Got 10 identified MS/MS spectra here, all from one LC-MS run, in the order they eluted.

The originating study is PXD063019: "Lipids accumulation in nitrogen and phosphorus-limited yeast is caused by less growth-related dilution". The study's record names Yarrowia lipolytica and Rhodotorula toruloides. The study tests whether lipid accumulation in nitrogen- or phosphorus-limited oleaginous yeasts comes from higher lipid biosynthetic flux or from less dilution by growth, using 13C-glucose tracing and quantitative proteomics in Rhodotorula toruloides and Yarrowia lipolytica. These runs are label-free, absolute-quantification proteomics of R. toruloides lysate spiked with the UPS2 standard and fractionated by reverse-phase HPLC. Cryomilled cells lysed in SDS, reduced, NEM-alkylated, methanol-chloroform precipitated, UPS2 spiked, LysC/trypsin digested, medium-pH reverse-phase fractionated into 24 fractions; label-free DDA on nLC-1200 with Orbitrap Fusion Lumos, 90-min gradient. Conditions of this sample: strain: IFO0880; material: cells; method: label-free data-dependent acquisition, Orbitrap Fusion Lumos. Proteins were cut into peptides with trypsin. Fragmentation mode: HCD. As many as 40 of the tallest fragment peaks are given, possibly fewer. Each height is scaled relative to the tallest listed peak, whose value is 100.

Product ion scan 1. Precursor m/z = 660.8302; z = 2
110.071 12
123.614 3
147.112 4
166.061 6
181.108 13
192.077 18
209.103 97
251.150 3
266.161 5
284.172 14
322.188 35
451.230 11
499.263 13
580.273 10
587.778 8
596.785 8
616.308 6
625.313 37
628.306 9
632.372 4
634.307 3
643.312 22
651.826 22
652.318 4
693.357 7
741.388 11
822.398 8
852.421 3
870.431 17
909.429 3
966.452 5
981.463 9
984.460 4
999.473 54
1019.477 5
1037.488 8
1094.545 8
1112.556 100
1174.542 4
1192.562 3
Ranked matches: {"AHLEELESQHK": "99%"}
Measured neutral mass: 1319.646 Da
Ion assignments:
110.071 12 imm. H
123.614 3 none
147.112 4 y1
166.061 6 none
181.108 13 a2
192.077 18 none
209.103 97 b2
251.150 3 internal HL
266.161 5 y2-H2O
284.172 14 y2
322.188 35 b3
451.230 11 b4
499.263 13 y4
580.273 10 b5
587.778 8 b10++
596.785 8 none
616.308 6 y10-H2O++
625.313 37 y10++
628.306 9 y5
632.372 4 none
634.307 3 none
643.312 22 none
651.826 22 precursor-H2O++
652.318 4 precursor-NH3++
693.357 7 b6
741.388 11 y6
822.398 8 b7
852.421 3 y7-H2O
870.431 17 y7
909.429 3 b8
966.452 5 none
981.463 9 y8-H2O
984.460 4 none
999.473 54 y8
1019.477 5 b9-H2O
1037.488 8 b9
1094.545 8 y9-H2O
1112.556 100 y9
1174.542 4 b10
1192.562 3 none

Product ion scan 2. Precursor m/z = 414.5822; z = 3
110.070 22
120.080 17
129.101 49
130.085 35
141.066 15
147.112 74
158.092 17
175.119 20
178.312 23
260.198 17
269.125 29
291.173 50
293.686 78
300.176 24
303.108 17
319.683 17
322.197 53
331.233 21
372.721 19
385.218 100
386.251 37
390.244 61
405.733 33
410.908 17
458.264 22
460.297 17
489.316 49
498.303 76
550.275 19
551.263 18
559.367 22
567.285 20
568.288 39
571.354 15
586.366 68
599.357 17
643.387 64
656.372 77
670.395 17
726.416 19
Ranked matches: {"RVEITGPVSRK": "99%"}
Measured neutral mass: 1240.725 Da
Ion assignments:
110.070 22 none
120.080 17 b2-NH3++
129.101 49 y1-H2O
130.085 35 y1-NH3
141.066 15 none
147.112 74 y1
158.092 17 none
175.119 20 none
178.312 23 none
260.198 17 none
269.125 29 none
291.173 50 b5-H2O++
293.686 78 y5++
300.176 24 b5++
303.108 17 none
319.683 17 b6-H2O++
322.197 53 y6++
331.233 21 none
372.721 19 y7++
385.218 100 b3
386.251 37 none
390.244 61 y3
405.733 33 none
410.908 17 none
458.264 22 none
460.297 17 none
489.316 49 y4
498.303 76 b4
550.275 19 none
551.263 18 none
559.367 22 none
567.285 20 none
568.288 39 none
571.354 15 a5
586.366 68 y5
599.357 17 b5
643.387 64 y6
656.372 77 b6
670.395 17 none
726.416 19 y7-H2O

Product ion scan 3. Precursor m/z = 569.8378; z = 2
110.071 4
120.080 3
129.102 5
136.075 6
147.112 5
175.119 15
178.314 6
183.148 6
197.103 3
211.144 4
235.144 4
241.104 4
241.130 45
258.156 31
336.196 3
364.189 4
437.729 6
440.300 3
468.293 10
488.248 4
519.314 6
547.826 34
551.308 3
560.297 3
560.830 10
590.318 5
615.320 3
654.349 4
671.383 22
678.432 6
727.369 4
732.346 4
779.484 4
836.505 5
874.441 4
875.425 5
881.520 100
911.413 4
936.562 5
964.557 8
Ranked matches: {"TRPIPITGQR": "99%"}
Measured neutral mass: 1137.661 Da
Ion assignments:
110.071 4 none
120.080 3 none
129.102 5 none
136.075 6 none
147.112 5 none
175.119 15 y1
178.314 6 none
183.148 6 internal PI-CO
197.103 3 none
211.144 4 internal PI
235.144 4 none
241.104 4 none
241.130 45 b2-NH3
258.156 31 b2
336.196 3 y6++
364.189 4 none
437.729 6 none
440.300 3 a4
468.293 10 b4
488.248 4 none
519.314 6 y9++
547.826 34 none
551.308 3 none
560.297 3 none
560.830 10 precursor-H2O++
590.318 5 none
615.320 3 none
654.349 4 none
671.383 22 y6
678.432 6 b6
727.369 4 none
732.346 4 none
779.484 4 b7
836.505 5 b8
874.441 4 none
875.425 5 none
881.520 100 y8
911.413 4 none
936.562 5 a9
964.557 8 b9

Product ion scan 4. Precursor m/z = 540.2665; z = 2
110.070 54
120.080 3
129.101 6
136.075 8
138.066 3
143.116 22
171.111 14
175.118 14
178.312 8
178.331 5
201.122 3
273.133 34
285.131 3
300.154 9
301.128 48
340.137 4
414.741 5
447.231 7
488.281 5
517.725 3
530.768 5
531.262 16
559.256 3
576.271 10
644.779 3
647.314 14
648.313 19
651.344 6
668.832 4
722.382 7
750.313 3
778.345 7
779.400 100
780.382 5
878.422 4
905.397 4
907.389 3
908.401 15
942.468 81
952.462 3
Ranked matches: {"HYGAYALER": "99%"}
Measured neutral mass: 1078.518 Da
Ion assignments:
110.070 54 imm. H
120.080 3 none
129.101 6 none
136.075 8 imm. Y
138.066 3 none
143.116 22 none
171.111 14 none
175.118 14 y1
178.312 8 none
178.331 5 none
201.122 3 none
273.133 34 a2
285.131 3 none
300.154 9 none
301.128 48 b2
340.137 4 b3-H2O
414.741 5 none
447.231 7 none
488.281 5 y4
517.725 3 none
530.768 5 none
531.262 16 precursor-H2O++
559.256 3 none
576.271 10 none
644.779 3 none
647.314 14 none
648.313 19 none
651.344 6 y5
668.832 4 none
722.382 7 y6
750.313 3 none
778.345 7 none
779.400 100 y7
780.382 5 none
878.422 4 none
905.397 4 none
907.389 3 none
908.401 15 none
942.468 81 y8
952.462 3 none

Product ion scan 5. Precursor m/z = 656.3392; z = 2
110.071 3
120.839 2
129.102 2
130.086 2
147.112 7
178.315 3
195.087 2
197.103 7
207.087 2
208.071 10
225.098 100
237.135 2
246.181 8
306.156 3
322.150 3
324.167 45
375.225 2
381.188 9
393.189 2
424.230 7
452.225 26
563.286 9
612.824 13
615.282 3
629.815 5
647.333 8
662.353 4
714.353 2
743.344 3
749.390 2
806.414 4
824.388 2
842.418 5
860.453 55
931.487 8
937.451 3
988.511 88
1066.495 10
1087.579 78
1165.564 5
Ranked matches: {"SHVGAPTVGMEVK": "99%"}
Measured neutral mass: 1310.664 Da
Ion assignments:
110.071 3 imm. H
120.839 2 none
129.102 2 y1-H2O
130.086 2 y1-NH3
147.112 7 y1
178.315 3 none
195.087 2 none
197.103 7 a2
207.087 2 b2-H2O
208.071 10 none
225.098 100 b2
237.135 2 internal HV
246.181 8 y2
306.156 3 b3-H2O
322.150 3 none
324.167 45 b3
375.225 2 y3
381.188 9 b4
393.189 2 none
424.230 7 a5
452.225 26 b5
563.286 9 y5
612.824 13 y12++
615.282 3 internal PTVGME
629.815 5 none
647.333 8 precursor-H2O++
662.353 4 y6
714.353 2 none
743.344 3 none
749.390 2 b8
806.414 4 b9
824.388 2 none
842.418 5 none
860.453 55 y8
931.487 8 y9
937.451 3 b10
988.511 88 y10
1066.495 10 b11
1087.579 78 y11
1165.564 5 b12

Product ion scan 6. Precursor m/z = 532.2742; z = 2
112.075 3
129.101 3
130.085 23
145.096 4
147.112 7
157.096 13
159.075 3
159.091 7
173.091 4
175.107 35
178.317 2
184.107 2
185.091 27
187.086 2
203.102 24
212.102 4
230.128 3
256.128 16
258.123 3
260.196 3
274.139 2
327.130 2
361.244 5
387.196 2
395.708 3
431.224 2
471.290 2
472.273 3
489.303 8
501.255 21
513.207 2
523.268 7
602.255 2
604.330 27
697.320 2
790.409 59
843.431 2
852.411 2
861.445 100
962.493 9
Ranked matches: {"TTAWDQTLK": "99%"}
Measured neutral mass: 1062.534 Da
Ion assignments:
112.075 3 none
129.101 3 y1-H2O
130.085 23 y1-NH3
145.096 4 internal TA-CO
147.112 7 y1
157.096 13 none
159.075 3 none
159.091 7 imm. W
173.091 4 internal TA
175.107 35 a2
178.317 2 none
184.107 2 none
185.091 27 b2-H2O
187.086 2 none
203.102 24 b2
212.102 4 none
230.128 3 internal AW-CO
256.128 16 b3-H2O
258.123 3 internal AW
260.196 3 y2
274.139 2 b3
327.130 2 none
361.244 5 y3
387.196 2 y6-NH3++
395.708 3 y6++
431.224 2 y7++
471.290 2 y4-H2O
472.273 3 y4-NH3
489.303 8 y4
501.255 21 none
513.207 2 none
523.268 7 precursor-H2O++
602.255 2 none
604.330 27 y5
697.320 2 none
790.409 59 y6
843.431 2 y7-H2O
852.411 2 none
861.445 100 y7
962.493 9 y8

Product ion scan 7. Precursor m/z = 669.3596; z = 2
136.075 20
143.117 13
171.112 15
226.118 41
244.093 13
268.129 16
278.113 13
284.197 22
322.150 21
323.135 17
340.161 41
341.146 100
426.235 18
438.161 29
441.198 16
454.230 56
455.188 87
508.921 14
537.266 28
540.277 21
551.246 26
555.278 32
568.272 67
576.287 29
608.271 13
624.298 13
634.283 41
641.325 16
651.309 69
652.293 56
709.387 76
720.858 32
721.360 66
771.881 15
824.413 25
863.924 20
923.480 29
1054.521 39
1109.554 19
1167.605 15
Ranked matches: {"AVIMVDPGPDPVK": "90%"}
Measured neutral mass: 1336.705 Da
Ion assignments:
136.075 20 none
143.117 13 a2
171.112 15 b2
226.118 41 none
244.093 13 none
268.129 16 none
278.113 13 none
284.197 22 b3
322.150 21 none
323.135 17 none
340.161 41 none
341.146 100 none
426.235 18 none
438.161 29 none
441.198 16 none
454.230 56 none
455.188 87 none
508.921 14 none
537.266 28 none
540.277 21 none
551.246 26 none
555.278 32 none
568.272 67 none
576.287 29 none
608.271 13 none
624.298 13 none
634.283 41 none
641.325 16 none
651.309 69 none
652.293 56 none
709.387 76 y7
720.858 32 none
721.360 66 none
771.881 15 none
824.413 25 y8
863.924 20 none
923.480 29 y9
1054.521 39 y10
1109.554 19 none
1167.605 15 y11

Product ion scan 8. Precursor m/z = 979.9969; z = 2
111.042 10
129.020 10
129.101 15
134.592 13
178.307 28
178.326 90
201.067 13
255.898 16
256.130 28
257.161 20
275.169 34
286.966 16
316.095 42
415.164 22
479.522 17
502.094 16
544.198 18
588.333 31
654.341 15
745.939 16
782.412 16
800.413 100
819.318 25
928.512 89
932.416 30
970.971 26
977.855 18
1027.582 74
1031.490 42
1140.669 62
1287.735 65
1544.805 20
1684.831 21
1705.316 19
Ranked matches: {"SC[Nethylmaleimide]VEQFLVKPDAIEQK": "99%"}
Measured neutral mass: 1957.979 Da
Ion assignments:
111.042 10 none
129.020 10 none
129.101 15 y1-H2O
134.592 13 none
178.307 28 none
178.326 90 none
201.067 13 none
255.898 16 none
256.130 28 none
257.161 20 y2-H2O
275.169 34 y2
286.966 16 none
316.095 42 b2
415.164 22 b3
479.522 17 none
502.094 16 none
544.198 18 b4
588.333 31 y5
654.341 15 none
745.939 16 none
782.412 16 y7-H2O
800.413 100 y7
819.318 25 b6
928.512 89 y8
932.416 30 b7
970.971 26 none
977.855 18 none
1027.582 74 y9
1031.490 42 b8
1140.669 62 y10
1287.735 65 y11
1544.805 20 y13
1684.831 21 b14
1705.316 19 none

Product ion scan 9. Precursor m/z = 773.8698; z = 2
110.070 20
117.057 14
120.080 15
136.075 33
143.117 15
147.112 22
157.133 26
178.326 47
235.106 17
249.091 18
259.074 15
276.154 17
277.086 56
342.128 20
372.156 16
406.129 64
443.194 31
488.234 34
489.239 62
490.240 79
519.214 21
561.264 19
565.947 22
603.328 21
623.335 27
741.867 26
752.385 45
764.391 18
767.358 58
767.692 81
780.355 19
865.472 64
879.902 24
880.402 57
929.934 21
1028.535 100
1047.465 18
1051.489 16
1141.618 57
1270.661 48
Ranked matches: {"M[Oxidation]EELYIESFEIK": "99%"}
Measured neutral mass: 1545.725 Da
Ion assignments:
110.070 20 none
117.057 14 none
120.080 15 imm. F
136.075 33 imm. Y
143.117 15 none
147.112 22 y1
157.133 26 none
178.326 47 none
235.106 17 none
249.091 18 a2
259.074 15 b2-H2O
276.154 17 none
277.086 56 b2
342.128 20 b3-CH4SO
372.156 16 none
406.129 64 b3
443.194 31 none
488.234 34 none
489.239 62 none
490.240 79 none
519.214 21 b4
561.264 19 none
565.947 22 none
603.328 21 none
623.335 27 none
741.867 26 none
752.385 45 y6
764.391 18 none
767.358 58 none
767.692 81 none
780.355 19 none
865.472 64 y7
879.902 24 none
880.402 57 none
929.934 21 none
1028.535 100 y8
1047.465 18 none
1051.489 16 none
1141.618 57 y9
1270.661 48 y10

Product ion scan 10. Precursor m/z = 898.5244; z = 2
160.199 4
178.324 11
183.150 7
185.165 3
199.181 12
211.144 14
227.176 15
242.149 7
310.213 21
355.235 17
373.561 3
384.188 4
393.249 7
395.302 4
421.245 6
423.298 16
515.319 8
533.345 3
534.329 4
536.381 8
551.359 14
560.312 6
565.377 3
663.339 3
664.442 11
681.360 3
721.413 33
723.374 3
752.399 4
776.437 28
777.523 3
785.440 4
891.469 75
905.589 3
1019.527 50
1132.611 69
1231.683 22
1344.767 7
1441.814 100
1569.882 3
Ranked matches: {"ILQPLVIQPAYSNALR": "99%"}
Measured neutral mass: 1795.034 Da
Ion assignments:
160.199 4 none
178.324 11 none
183.150 7 internal PL-CO
185.165 3 none
199.181 12 a2
211.144 14 internal PL
227.176 15 b2
242.149 7 internal LQ
310.213 21 internal PLV
355.235 17 b3
373.561 3 none
384.188 4 none
393.249 7 none
395.302 4 none
421.245 6 none
423.298 16 internal PLVI
515.319 8 none
533.345 3 none
534.329 4 none
536.381 8 none
551.359 14 internal PLVIQ
560.312 6 y5
565.377 3 b5
663.339 3 none
664.442 11 b6
681.360 3 none
721.413 33 y13++
723.374 3 y6
752.399 4 none
776.437 28 y14-H2O++
777.523 3 b7
785.440 4 y14++
891.469 75 y8
905.589 3 b8
1019.527 50 y9
1132.611 69 y10
1231.683 22 y11
1344.767 7 y12
1441.814 100 y13
1569.882 3 y14